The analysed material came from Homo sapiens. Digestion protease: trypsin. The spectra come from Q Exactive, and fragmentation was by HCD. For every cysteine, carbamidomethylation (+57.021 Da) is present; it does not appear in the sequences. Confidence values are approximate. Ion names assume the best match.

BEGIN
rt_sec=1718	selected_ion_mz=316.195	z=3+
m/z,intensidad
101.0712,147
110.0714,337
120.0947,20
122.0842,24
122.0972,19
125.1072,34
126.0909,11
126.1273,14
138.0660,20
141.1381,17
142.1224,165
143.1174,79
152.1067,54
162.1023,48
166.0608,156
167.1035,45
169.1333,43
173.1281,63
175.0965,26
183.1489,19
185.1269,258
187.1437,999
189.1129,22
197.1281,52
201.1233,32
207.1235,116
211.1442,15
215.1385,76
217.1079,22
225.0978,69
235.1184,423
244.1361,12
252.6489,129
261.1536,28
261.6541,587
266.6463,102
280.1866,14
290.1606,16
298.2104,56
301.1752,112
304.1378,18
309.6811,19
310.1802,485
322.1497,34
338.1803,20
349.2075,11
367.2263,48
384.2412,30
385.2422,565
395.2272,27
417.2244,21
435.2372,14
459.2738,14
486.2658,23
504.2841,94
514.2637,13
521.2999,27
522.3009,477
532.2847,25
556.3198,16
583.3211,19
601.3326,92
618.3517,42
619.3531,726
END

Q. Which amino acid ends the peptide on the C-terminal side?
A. Arginine, symbol R.

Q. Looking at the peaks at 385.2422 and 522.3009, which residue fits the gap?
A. Gap: 137.0587 | Match: histidine (H) | Residue mass: 137.0589

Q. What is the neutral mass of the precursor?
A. 945.563 Da, obtained as 3 × (m/z − 1.00728).

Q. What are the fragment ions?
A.
185.13  y(1) +R[Label:13C(6)15N(4)]
298.21  y(2) +I
385.24  y(3) +S
522.30  y(4) +H
261.65  y(4)++
619.35  y(5) +P
310.18  y(5)++
207.12  y(5)+++
215.14  b(2) +LT
252.65  y(4)-H2O++
301.18  y(5)-H2O++
197.13  b(2)-H2O
187.14  a(2)
173.13  int. SI-CO
183.15  int. LP-CO
201.12  int. SI
211.14  int. LP
225.10  int. HS
235.12  int. PH
304.14  int. PHS-H2O
322.15  int. PHS
338.18  int. HSI
435.24  int. LPHS
110.07  imm. H

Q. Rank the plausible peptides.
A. LTLPHSIR[Label:13C(6)15N(4)] (prob. 0.99)